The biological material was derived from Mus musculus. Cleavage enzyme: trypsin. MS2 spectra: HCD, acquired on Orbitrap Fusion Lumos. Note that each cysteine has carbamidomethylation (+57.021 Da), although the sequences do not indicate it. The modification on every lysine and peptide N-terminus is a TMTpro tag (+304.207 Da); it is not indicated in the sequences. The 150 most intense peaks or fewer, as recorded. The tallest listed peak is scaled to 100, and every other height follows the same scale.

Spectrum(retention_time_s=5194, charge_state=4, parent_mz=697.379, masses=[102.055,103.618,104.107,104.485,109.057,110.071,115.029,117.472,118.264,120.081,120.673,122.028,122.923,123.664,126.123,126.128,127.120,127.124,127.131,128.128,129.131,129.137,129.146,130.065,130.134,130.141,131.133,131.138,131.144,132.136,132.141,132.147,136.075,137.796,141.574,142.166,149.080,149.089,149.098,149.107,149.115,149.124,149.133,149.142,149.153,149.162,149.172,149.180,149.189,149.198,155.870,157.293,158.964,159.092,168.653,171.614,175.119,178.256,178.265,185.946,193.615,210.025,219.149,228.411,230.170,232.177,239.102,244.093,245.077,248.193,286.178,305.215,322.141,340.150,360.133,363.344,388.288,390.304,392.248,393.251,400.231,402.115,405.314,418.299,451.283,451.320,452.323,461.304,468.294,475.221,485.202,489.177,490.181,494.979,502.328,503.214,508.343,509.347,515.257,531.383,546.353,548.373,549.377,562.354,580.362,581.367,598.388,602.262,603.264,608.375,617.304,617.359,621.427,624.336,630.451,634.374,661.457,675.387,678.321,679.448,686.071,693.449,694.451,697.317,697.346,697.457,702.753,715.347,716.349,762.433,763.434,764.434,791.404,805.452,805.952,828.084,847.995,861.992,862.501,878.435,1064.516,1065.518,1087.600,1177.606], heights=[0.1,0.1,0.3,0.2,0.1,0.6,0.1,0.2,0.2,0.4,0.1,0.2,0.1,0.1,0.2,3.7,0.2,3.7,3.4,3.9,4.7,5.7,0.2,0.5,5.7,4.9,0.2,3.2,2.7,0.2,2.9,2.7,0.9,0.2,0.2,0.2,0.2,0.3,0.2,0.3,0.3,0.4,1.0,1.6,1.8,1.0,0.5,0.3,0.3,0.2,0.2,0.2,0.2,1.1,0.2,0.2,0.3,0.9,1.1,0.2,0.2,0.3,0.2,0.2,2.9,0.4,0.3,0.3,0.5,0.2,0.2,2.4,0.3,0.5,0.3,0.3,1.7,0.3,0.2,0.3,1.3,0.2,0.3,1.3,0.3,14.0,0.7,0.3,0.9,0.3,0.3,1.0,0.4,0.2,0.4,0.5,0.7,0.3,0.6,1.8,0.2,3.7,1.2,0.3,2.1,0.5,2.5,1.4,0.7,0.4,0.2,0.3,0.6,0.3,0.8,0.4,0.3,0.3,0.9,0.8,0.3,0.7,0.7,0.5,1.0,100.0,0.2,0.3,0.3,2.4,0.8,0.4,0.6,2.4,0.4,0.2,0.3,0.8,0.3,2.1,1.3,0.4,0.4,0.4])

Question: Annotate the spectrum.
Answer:
- y1 +R, 175.12
- y4 +AGP, 400.23
- y5 +D, 515.26
- y6 +Y, 678.32
- y7 +L, 791.40
- y8 +S, 878.44
- y9 +W, 1064.52
- b1 +I, 418.30
- b2 +I, 531.38
- b3 +V, 630.45
- b9 2+, 805.45
- b10 2+ +I, 861.99
- a1, 390.30
- int. DAG, 244.09
- imm. Y, 136.08
- imm. W, 159.09
- tag ion, 305.22
- tag reporter, 126.12
- tag reporter, 126.13
- tag reporter, 127.12
- tag reporter, 127.12
- tag reporter, 127.13
- tag reporter, 128.13
- tag reporter, 129.13
- tag reporter, 129.14
- tag reporter, 129.15
- tag reporter, 130.13
- tag reporter, 130.14
- tag reporter, 131.13
- tag reporter, 131.14
- tag reporter, 131.14
- tag reporter, 132.14
- tag reporter, 132.14
- tag reporter, 132.15
- b9 2+ isotope, 805.95
- b10 2+ isotope, 862.50
- y9 isotope, 1065.52

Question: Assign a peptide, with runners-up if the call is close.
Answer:
1) IIVDDDDSKIWSLYDAGPR (secure, 99%)

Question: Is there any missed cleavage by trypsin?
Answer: Missed after K9; count 1.

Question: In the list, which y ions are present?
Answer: y1, y4, y5, y6, y7, y8 and y9.